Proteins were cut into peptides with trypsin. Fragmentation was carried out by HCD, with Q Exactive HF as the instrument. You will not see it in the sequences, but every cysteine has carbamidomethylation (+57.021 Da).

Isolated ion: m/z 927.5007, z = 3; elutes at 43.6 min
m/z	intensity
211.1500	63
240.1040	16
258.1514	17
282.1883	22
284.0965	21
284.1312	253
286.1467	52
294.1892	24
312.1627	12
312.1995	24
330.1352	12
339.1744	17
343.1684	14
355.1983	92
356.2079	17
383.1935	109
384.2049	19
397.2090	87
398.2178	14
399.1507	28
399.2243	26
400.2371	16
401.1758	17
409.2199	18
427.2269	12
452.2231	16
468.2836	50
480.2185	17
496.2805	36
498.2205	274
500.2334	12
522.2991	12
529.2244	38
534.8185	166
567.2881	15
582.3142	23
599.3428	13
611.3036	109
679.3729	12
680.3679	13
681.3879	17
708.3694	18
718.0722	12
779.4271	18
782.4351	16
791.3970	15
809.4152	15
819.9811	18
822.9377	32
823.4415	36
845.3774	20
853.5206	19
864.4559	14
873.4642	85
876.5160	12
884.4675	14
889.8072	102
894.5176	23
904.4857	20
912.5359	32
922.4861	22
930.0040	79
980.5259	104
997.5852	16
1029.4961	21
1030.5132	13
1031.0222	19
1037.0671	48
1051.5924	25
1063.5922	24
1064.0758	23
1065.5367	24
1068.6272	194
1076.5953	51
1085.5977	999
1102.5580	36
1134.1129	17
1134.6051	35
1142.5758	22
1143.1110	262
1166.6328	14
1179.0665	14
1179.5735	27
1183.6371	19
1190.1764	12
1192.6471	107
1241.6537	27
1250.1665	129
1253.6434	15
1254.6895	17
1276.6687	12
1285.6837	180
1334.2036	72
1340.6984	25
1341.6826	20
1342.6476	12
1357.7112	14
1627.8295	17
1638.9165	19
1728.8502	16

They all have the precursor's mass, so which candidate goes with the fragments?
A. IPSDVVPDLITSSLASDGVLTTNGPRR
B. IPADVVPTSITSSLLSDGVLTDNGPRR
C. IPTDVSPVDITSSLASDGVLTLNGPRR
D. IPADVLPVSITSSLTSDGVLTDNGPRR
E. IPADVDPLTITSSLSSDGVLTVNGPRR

Chosen: E (IPADVDPLTITSSLSSDGVLTVNGPRR). Matched b and y ions per candidate: 5 for A, 8 for B, 4 for C, 8 for D and 25 for E.

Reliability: 0.99
Peaks accounted for:
internal-PADV 383.19
b4 397.21
y7++ 400.24
a5 468.28
b5 496.28
internal-PADVD 498.22
y10++ 534.82
y5-NH3 582.31
y5 599.34
b6 611.30
y13++ 679.37
a7 680.37
y6-NH3 681.39
b7 708.37
y15++ 779.43
y7-NH3 782.44
y16++ 822.94
y16++ iso1 823.44
y17-H2O++ 864.46
y17++ 873.46
y26+++ 889.81
y8-H2O 894.52
b9-H2O 904.49
y8 912.54
b9 922.49
y18++ 930.00
y19++ 980.53
y20++ 1037.07
y10-NH3 1051.59
y10 1068.63
y21-H2O++ 1076.60
y21++ 1085.60
y22-H2O++ 1134.11
y22-NH3++ 1134.61
y22++ 1143.11
y11-NH3 1166.63
y11 1183.64
y23++ 1192.65
y24-NH3++ 1241.65
y24++ 1250.17
y12-NH3 1253.64
y25-H2O++ 1276.67
y25++ 1285.68
y26++ 1334.20
y13-NH3 1340.70
y13 1357.71
y16-NH3 1627.83